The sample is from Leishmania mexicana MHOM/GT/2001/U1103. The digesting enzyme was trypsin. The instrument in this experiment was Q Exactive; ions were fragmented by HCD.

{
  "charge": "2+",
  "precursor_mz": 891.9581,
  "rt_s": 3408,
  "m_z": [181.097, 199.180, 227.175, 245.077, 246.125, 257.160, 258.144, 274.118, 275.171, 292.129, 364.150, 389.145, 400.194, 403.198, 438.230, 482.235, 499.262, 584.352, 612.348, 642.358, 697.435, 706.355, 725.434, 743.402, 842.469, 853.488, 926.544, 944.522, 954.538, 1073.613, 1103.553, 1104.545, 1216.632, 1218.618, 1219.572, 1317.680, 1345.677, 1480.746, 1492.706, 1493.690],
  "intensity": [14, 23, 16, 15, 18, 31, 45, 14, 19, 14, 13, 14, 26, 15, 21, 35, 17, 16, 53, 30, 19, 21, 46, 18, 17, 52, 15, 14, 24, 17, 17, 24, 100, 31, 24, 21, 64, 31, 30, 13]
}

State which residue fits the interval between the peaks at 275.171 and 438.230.
The distance between the peaks is 163.059, which fits the residue mass of tyrosine (Y), 163.063.

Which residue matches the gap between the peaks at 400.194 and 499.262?
The residue matching the gap of 99.068 is valine (V), residue mass 99.068.

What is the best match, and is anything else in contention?
1. (+42.01)-SNRVILQTFDEYQK (0.99)

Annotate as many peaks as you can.
199.180,internal IL-CO
227.175,internal IL
245.077,internal DE
257.160,y2-H2O
258.144,y2-NH3
275.171,y2
292.129,internal YQ
364.150,internal TFD
400.194,b3
438.230,y3
482.235,b4-NH3
499.262,b4
584.352,a5
612.348,b5
697.435,a6
725.434,b6
853.488,b7
926.544,a8
954.538,b8
1216.632,b10
1317.680,a11
1345.677,b11

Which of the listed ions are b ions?
b3, b4, b5, b6, b7, b8, b10 and b11.